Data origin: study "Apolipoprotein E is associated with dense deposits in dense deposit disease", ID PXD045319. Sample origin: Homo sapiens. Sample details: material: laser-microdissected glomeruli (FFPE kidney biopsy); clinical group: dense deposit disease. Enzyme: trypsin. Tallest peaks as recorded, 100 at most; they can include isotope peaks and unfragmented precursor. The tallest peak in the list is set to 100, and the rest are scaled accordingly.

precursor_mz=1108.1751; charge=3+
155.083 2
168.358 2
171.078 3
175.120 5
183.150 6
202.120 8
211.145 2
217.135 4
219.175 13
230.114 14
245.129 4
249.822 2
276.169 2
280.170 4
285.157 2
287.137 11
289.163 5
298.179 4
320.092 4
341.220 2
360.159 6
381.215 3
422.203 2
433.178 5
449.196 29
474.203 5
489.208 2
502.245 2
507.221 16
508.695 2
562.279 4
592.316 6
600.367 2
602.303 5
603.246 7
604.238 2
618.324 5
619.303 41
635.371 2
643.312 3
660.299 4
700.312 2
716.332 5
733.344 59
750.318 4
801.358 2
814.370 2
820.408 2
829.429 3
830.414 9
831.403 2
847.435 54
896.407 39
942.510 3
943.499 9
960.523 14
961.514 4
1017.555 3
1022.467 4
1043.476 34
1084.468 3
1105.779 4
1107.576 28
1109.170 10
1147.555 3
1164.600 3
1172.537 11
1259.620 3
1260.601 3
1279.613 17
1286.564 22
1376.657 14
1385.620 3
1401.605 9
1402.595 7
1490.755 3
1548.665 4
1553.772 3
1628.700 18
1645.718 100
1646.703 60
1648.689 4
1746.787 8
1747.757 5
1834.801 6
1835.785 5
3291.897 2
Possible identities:
  [Carbamidomethyl]-TAGYGINILGM[Oxidation]DPLSTPFDNEFYNGLC[Carbamidomethyl]NR, 45%
  none of these, 55%
Assigned peaks: 175.120 = y1 | 183.150 = int PL-28 | 202.120 = a2 | 211.145 = int PL | 217.135 = int PF-28 | 230.114 = b2 | 245.129 = int PF | 285.157 = int GIN | 287.137 = b3 | 289.163 = y2 | 298.179 = int PLS | 320.092 = int GM[Oxidation]D | 341.220 = int INI | 360.159 = int PFD | 433.178 = int LGM[Oxidation]D | 449.196 = y3 | 474.203 = int PFDN | 489.208 = b5-18 | 507.221 = b5 | 562.279 = y4 | 602.303 = b6-18 | 603.246 = int PFDNE | 619.303 = y5 | 716.332 = b7-18 | 733.344 = y6 | 750.318 = int PFDNEF | 829.429 = b8-18 | 830.414 = b8-17 | 847.435 = b8 | 896.407 = y7 | 942.510 = b9-18 | 943.499 = b9-17 | 960.523 = b9 | 1017.555 = b10 | 1022.467 = y17^2+ | 1043.476 = y8 | 1147.555 = b11-17 | 1172.537 = y9 | 1279.613 = b12 | 1286.564 = y10 | 1376.657 = b13 | 1401.605 = y11 | 1548.665 = y12 | 1628.700 = y13-17 | 1645.718 = y13